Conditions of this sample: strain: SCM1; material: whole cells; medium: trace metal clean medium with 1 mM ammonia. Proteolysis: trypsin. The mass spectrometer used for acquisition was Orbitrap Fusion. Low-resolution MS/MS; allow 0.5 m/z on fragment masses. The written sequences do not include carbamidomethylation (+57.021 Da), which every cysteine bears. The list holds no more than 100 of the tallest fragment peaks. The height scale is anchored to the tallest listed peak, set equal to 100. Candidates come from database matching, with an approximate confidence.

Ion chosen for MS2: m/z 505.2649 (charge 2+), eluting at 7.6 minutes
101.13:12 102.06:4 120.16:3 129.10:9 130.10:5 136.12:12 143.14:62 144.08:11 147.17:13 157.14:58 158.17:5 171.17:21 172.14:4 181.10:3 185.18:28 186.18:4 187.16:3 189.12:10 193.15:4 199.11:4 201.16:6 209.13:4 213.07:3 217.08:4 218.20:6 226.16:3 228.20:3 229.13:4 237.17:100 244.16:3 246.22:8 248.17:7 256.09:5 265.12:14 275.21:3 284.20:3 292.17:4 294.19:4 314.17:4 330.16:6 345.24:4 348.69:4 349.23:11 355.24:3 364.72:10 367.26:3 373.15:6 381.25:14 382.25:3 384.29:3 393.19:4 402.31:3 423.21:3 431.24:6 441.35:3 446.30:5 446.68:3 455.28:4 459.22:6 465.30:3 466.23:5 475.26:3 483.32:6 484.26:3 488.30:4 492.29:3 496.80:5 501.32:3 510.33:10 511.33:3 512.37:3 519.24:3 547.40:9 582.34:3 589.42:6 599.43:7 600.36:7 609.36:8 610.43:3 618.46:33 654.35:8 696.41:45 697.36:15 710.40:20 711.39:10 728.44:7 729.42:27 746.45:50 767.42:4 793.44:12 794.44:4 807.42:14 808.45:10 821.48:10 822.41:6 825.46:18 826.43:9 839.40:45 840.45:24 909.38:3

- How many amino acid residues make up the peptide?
  The peptide has 9 residues.

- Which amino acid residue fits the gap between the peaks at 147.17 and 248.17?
  The spacing comes out at 101.00. That corresponds to threonine (T), residue mass 101.05.

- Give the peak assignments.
  147.17 -> y1; 248.17 -> y2; 349.23 -> y3; 599.43 -> y5; 696.41 -> y6; 825.46 -> y7; 185.18 -> b2; 314.17 -> b3; 129.10 -> y1-H2O; 582.34 -> y5-NH3; 807.42 -> y7-H2O; 393.19 -> b4-H2O; 157.14 -> a2; 136.12 -> imm Y; 697.36 -> y6 iso1; 826.43 -> y7 iso1

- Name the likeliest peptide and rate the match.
  AIEPSYTTK
Est. probability: 0.99